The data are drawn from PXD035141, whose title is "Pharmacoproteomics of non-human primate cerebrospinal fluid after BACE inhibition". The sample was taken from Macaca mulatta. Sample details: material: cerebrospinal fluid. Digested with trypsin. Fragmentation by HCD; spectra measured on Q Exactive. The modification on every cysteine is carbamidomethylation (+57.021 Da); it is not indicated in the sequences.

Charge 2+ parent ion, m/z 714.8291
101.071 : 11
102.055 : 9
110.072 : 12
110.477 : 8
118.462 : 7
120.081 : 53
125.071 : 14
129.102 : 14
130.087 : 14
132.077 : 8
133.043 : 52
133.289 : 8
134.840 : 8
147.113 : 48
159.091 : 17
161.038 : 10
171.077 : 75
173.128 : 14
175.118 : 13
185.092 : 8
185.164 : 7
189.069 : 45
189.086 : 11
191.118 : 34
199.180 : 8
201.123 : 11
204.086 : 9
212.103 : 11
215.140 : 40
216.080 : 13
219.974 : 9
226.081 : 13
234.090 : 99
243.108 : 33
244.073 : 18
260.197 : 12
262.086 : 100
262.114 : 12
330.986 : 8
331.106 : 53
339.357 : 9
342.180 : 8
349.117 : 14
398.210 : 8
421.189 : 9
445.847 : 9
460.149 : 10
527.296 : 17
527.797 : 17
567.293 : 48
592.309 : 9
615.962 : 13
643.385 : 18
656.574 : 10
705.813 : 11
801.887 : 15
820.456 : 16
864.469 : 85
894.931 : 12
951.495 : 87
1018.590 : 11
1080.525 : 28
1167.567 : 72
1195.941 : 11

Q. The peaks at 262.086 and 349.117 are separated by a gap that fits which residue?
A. The gap is 87.031, which matches serine (S), residue mass 87.032.

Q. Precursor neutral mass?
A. Evaluating 2 × (m/z − 1.00728) gives 1427.644 Da.

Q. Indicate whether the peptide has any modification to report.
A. No modification to report.

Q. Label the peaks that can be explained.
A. [(147.113, "y1 +K"), (260.197, "y2 +L"), (567.293, "y4 +CF"), (864.469, "y7 +PTV"), (951.495, "y8 +S"), (1080.525, "y9 +E"), (1167.567, "y10 +S"), (262.086, "b2 +CT"), (349.117, "b3 +S"), (129.102, "y1-H2O"), (130.087, "y1-NH3"), (244.073, "b2-H2O"), (331.106, "b3-H2O"), (460.149, "b4-H2O"), (133.043, "a1"), (234.090, "a2"), (705.813, "prec-H2O++"), (171.077, "int TS-H2O"), (173.128, "int TV-CO"), (185.092, "int SP"), (189.086, "int TS"), (201.123, "int TV"), (421.189, "int CFL"), (102.055, "imm(E)"), (120.081, "imm(F)")]

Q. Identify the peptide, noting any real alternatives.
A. CTSESPTVCFLK (confidence 99%)